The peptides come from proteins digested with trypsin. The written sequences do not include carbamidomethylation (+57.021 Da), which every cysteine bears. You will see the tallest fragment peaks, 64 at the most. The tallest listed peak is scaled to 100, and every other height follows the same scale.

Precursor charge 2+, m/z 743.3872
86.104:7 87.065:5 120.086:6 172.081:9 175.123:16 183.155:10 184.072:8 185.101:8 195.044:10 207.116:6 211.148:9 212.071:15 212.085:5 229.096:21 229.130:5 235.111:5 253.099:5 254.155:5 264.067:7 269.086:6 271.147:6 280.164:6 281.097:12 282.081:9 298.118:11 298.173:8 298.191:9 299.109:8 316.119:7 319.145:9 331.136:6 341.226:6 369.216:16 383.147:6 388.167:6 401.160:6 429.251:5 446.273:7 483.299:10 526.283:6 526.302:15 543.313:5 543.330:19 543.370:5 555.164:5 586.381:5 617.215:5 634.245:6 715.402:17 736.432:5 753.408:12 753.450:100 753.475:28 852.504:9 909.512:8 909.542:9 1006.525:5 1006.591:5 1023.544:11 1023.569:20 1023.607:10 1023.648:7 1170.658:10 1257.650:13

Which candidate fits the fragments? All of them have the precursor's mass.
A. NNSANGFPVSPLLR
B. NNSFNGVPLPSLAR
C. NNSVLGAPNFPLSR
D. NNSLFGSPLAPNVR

Answer: B
Match counts for b and y ions: 5 for A, 12 for B, 6 for C and 5 for D.

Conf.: 99%
Fragment annotation: 175.123 = y1+ | 446.273 = y4+ | 543.330 = y5+ | 753.450 = y7+ | 852.504 = y8+ | 909.542 = y9+ | 1023.607 = y10+ | 1170.658 = y11+ | 1257.650 = y12+ | 229.096 = b2+ | 316.119 = b3+ | 634.245 = b6+ | 229.130 = y2-NH3+ | 341.226 = y3-H2O+ | 429.251 = y4-NH3+ | 526.302 = y5-NH3+ | 736.432 = y7-NH3+ | 1006.591 = y10-NH3+ | 212.071 = b2-NH3+ | 298.118 = b3-H2O+ | 299.109 = b3-NH3+ | 617.215 = b6-NH3+ | 280.164 = internal LPS-H2O | 298.173 = internal LPS | 369.216 = internal PSLA